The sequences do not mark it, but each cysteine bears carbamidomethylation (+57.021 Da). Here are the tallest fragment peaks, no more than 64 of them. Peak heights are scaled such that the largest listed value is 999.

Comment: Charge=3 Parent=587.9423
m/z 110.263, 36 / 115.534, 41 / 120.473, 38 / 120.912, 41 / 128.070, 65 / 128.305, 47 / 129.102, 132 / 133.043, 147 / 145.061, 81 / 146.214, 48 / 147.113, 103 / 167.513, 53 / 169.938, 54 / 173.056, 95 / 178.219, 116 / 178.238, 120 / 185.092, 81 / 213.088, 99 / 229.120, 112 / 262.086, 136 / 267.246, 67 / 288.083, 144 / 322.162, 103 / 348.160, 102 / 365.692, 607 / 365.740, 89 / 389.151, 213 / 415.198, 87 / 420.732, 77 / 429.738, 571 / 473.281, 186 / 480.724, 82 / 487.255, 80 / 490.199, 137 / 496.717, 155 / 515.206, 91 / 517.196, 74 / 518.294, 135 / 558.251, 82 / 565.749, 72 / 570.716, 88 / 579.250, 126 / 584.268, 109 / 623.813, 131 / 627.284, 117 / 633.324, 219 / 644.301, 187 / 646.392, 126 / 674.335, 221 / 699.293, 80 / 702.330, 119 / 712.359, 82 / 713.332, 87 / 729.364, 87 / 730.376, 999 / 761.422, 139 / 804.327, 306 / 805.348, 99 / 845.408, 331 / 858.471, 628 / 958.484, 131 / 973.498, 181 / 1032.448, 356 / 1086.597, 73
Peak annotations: 147.11: y1 | 646.39: y6 | 761.42: y7 | 858.47: y8 | 429.74: y8 2+ | 973.50: y9 | 487.26: y9 2+ | 1086.60: y10 | 623.81: y11 2+ | 674.34: y12 2+ | 129.10: y1-H2O | 420.73: y8-H2O 2+ | 729.36: y13-H2O 2+ | 389.15: internal-CLD | 490.20: internal-TCLD | 584.27: internal-PDSANV | 133.04: immonium C(cam)
Top hit: NGDQTCLDPDSANVKK
P(correct): 99%
Mods: only the fixed ones
Elemental formula: C70H116N22O29S
Mass error: +2.9 ppm
Cleavages seen: 8 of 15
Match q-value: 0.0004

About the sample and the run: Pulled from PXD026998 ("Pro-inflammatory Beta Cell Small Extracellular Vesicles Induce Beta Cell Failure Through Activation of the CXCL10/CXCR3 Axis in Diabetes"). Source organism: Mus musculus. The sample: strain: MIN6; material: small extracellular vesicles from beta cells; treatment: pro-inflammatory cytokines. The peptides result from digestion with trypsin. Tandem mass spectra were obtained on Orbitrap Fusion Lumos by means of HCD fragmentation.